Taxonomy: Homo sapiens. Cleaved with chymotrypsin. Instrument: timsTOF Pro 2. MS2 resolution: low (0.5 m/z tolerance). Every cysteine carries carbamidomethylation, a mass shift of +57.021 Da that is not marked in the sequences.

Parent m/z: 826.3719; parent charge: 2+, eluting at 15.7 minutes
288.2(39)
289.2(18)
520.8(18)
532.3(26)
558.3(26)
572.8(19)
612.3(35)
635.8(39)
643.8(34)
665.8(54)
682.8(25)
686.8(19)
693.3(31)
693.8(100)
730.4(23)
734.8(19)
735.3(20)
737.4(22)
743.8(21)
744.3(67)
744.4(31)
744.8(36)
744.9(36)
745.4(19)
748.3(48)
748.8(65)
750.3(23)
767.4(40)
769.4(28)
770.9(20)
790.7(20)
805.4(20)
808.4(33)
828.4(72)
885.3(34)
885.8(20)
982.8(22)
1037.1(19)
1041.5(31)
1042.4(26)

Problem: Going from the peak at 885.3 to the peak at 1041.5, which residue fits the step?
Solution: The interval measures 156.2 and matches arginine (R), residue mass 156.1.

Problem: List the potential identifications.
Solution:
1) GVMVSHRSGETEDTF 99%

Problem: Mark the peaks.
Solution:
* 612.3 = y5
* 885.3 = y8
* 1041.5 = y9
* 682.8 = y12^2
* 748.3 = y13^2
* 288.2 = b3
* 767.4 = b7
* 520.8 = b10^2
* 635.8 = b12^2
* 693.3 = b13^2
* 743.8 = b14^2
* 750.3 = b7-17